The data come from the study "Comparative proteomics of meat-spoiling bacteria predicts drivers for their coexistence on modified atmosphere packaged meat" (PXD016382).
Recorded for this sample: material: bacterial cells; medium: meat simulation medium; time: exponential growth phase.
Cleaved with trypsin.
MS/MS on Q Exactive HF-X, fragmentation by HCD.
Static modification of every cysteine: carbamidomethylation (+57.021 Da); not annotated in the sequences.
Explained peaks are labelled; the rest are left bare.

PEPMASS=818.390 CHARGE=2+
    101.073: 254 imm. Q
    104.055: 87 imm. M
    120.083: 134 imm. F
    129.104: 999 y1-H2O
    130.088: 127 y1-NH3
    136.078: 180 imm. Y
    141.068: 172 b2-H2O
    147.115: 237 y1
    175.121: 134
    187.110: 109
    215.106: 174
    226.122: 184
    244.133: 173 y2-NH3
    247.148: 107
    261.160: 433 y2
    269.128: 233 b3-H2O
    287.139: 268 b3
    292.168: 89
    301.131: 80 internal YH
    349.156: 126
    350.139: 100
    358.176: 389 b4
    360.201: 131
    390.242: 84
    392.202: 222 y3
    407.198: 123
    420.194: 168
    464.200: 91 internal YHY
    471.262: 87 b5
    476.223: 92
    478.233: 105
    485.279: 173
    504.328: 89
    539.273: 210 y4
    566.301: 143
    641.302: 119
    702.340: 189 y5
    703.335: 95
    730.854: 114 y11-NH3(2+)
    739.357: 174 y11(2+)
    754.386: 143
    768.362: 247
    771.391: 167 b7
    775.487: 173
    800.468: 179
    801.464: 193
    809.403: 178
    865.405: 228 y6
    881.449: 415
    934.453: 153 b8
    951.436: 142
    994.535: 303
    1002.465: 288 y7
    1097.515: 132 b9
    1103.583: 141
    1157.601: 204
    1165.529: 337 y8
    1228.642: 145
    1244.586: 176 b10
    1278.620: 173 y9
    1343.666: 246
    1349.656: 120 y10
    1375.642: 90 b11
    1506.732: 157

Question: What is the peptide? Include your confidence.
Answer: GTQALYHYYFMNK
Posterior probability: 90%

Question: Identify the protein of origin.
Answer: Beta-hydroxyacid dehydrogenase (Acts on 3-hydroxypropionate with NADP) (ohaC, A0A1D2LZN7, Brochothrix thermosphacta), residues 277 to 289.